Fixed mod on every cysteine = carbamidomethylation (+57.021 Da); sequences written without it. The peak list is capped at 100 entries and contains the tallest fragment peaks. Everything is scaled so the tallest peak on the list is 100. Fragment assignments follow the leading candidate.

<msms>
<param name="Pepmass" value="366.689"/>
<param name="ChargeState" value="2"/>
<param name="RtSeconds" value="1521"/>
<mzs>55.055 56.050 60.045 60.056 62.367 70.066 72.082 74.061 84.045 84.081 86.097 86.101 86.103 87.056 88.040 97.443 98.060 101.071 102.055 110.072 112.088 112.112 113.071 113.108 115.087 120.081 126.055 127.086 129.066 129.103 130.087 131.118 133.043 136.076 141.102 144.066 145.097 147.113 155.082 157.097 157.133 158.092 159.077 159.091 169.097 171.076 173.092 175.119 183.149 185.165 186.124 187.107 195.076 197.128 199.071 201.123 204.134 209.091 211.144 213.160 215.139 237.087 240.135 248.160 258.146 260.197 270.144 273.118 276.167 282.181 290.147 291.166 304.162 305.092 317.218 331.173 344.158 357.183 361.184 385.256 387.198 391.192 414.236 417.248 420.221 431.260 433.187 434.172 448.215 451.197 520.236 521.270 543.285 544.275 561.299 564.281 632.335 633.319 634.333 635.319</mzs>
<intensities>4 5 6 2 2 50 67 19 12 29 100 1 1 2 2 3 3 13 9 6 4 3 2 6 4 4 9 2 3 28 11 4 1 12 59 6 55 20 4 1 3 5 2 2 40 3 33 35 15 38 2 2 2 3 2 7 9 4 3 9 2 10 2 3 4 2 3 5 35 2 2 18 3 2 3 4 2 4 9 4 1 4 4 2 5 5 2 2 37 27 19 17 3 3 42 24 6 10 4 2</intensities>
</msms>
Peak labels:
imm. S: 60.05
a1: 70.07
imm. K-17: 84.08
imm. L/I: 86.10
b1: 98.06
y1-18: 129.10
y1-17: 130.09
imm. C(cam): 133.04
a2: 141.10
y1: 147.11
b2: 169.10
y2-18: 186.12
y2-17: 187.11
y2: 204.13
b3: 282.18
y3: 291.17
internal CSG: 305.09
y4-18: 433.19
y4-17: 434.17
y4: 451.20
y5: 564.28
y6: 635.32
Rank 1: (+26)-AAICSGK (85%)
Calculated mass: 731.3636 Da
Backbone bonds with an ion: 6 of 6
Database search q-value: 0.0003
Neutral mass: 731.363 Da

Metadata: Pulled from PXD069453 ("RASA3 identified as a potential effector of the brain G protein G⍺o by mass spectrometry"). This sample is of Mus musculus origin. Conditions of this sample: material: whole brain lysate immunoprecipitate; treatment: control IgG IP; extract: gel plug in-gel tryptic digest. Cleaved with trypsin. Which instrument and fragmentation? Q Exactive Plus and HCD.